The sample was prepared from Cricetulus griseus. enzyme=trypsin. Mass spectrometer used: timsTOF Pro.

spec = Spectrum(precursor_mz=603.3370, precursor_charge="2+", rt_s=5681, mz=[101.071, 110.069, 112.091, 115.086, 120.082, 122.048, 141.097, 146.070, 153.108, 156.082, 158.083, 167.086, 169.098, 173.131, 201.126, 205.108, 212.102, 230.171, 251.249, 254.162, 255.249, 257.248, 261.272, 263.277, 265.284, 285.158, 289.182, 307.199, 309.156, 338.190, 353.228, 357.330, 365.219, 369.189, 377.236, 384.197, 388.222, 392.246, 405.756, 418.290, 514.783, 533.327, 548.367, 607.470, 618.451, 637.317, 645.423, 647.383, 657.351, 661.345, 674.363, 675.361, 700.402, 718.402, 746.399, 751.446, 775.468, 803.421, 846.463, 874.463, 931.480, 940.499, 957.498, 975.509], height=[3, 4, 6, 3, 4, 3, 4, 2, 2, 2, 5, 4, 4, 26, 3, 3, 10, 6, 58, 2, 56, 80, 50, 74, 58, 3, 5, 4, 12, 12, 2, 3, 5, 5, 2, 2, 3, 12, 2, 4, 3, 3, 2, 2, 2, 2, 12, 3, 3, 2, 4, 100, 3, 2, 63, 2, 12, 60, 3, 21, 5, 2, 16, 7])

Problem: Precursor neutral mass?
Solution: It comes to 1204.659 Da, via (m/z − 1.00728) × 2.

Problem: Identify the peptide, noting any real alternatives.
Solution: {"(+304.21)-SPDAAGATVL": 0.95}

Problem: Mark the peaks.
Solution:
- 675.361: b4
- 746.399: b5
- 803.421: b6
- 874.463: b7
- 957.498: b8-H2O
- 392.246: b1
- 975.509: b8
- 657.351: b4-H2O
- 846.463: a7
- 718.402: a5

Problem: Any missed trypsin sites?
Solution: It has none.

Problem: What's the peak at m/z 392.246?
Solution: The peak at m/z 392.246 comes from b1, that is, the first residue (S), charge 1+.

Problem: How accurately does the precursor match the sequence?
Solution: Compared with the calculated m/z (603.3385), the error amounts to -2.5 ppm.